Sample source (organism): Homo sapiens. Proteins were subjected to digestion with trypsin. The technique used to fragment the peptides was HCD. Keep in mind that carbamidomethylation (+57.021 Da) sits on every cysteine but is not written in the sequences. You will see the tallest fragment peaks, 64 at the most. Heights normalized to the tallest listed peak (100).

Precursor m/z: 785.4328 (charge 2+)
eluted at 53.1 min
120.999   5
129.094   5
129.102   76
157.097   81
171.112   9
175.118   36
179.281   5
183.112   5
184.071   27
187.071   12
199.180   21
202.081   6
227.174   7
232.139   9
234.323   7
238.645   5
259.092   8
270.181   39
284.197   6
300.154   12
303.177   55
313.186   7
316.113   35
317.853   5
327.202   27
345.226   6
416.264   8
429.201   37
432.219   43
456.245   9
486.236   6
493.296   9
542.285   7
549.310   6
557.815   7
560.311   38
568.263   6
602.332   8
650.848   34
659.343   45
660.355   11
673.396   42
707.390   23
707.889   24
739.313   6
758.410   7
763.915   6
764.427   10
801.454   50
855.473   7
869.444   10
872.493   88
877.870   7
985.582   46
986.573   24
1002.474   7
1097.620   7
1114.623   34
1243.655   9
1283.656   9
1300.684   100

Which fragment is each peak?
175.118: y1
303.177: y2
432.219: y3
560.311: y4
673.396: y5
801.454: y6
872.493: y7
985.582: y8
493.296: y8^2
1114.623: y9
557.815: y9^2
1243.655: y10
1300.684: y11
650.848: y11^2
707.390: y12^2
157.097: b1
270.181: b2
327.202: b3
456.245: b4
855.473: y7-NH3
1283.656: y11-NH3
129.102: a1
171.112: internal IG
187.071: internal GE
259.092: internal EE
300.154: internal IGE
313.186: internal LAQ
316.113: internal GEE
707.889: y12^2 isotope

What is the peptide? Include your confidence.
{"[Carbamyl]-LIGEELAQLKEQR": "confident"}

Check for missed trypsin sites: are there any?
The peptide has 1, after K10.

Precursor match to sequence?
The expected m/z is 785.4334, making the error -0.7 ppm.

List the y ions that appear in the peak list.
y1, y2, y3, y4, y5, y6, y7, y8, y9, y10, y11 and y12.

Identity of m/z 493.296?
The m/z 493.296 peak is y8^2, meaning the last 8 residues (LAQLKEQR), charge 2+.